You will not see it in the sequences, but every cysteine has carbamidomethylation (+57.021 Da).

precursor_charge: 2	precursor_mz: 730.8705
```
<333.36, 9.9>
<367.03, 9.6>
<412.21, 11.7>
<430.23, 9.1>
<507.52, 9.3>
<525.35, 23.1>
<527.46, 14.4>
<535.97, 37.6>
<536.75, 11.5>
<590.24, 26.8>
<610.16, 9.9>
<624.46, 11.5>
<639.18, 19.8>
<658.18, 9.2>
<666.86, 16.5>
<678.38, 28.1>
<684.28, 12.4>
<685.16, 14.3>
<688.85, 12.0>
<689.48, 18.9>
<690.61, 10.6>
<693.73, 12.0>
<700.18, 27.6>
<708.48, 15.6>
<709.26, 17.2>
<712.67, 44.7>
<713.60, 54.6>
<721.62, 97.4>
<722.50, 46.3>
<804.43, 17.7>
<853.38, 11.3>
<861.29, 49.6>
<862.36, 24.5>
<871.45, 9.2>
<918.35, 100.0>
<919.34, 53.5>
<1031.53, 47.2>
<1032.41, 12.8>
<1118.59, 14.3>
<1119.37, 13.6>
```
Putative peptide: IAGTSLGGDVQETGR [99%]
Modifications: none
Calculated mass: 1459.7267 Da
Mass error: -0.2 ppm
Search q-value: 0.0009
Protein match: ATP synthase subunit alpha (M408DRAFT_187180, A0A0C2X3P9)
Taxon: Serendipita vermifera
Fragment matches:
333.36 y3
412.21 b5-H2O
430.23 b5
525.35 b6-H2O
590.24 y5
639.18 y13(2+) or b8-H2O
689.48 y6
690.61 y6 isotope
721.62 p-H2O(2+)
804.43 y7
853.38 b10-H2O
861.29 y8
862.36 y8 isotope
871.45 b10
918.35 y9
919.34 y9 isotope
1031.53 y10
1032.41 y10 isotope
1118.59 y11

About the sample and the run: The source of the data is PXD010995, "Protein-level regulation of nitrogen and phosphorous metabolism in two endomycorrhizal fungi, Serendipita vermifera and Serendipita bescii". The sample comes from Serendipita vermifera MAFF 305830. Recorded for this sample: method: 2D LC-MS/MS, LTQ Orbitrap. Protein digestion was performed with trypsin. Expect fragment mass errors of up to 0.5 m/z.